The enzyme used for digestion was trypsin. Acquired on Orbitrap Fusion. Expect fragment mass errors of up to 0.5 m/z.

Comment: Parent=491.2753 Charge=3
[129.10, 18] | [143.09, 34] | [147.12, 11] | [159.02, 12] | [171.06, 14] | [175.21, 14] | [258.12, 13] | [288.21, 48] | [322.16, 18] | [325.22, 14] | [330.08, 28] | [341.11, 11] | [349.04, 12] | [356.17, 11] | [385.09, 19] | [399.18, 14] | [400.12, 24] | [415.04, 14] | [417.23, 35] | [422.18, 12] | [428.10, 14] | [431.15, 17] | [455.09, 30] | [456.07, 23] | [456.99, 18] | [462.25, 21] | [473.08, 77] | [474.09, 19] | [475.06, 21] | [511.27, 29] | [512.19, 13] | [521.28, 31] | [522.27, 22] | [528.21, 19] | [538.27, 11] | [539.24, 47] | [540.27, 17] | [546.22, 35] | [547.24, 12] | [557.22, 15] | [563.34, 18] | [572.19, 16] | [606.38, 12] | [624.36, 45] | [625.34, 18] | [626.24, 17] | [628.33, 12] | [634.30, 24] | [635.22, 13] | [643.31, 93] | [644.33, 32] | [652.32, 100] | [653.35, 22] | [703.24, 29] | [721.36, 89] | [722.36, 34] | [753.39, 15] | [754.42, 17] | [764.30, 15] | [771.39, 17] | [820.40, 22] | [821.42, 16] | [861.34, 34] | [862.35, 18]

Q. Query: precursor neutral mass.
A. The m/z less the proton mass (1.00728), all multiplied by 3, is 1470.804 Da.

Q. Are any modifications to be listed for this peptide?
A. Modifications to report: none.

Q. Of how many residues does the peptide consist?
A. It contains 14 residues.

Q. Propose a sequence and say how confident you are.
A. EGRPVLVGTTSVEK, 0.99

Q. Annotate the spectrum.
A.
  652.32 b6
  643.31 y12(2+)
  721.36 y7
  539.24 b5
  722.36 y7+i
  521.28 b5-H2O
  634.30 b6-H2O or y12-H2O(2+)
  820.40 y8
  653.35 b6+i
  462.25 y4
  129.10 y1-H2O
  563.34 y5
  540.27 b5+i
  325.22 b3-H2O
  258.12 y2-H2O
  159.02 a2
  422.18 b4-H2O
  147.12 y1

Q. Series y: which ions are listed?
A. y1, y4, y5, y7, y8 and y12.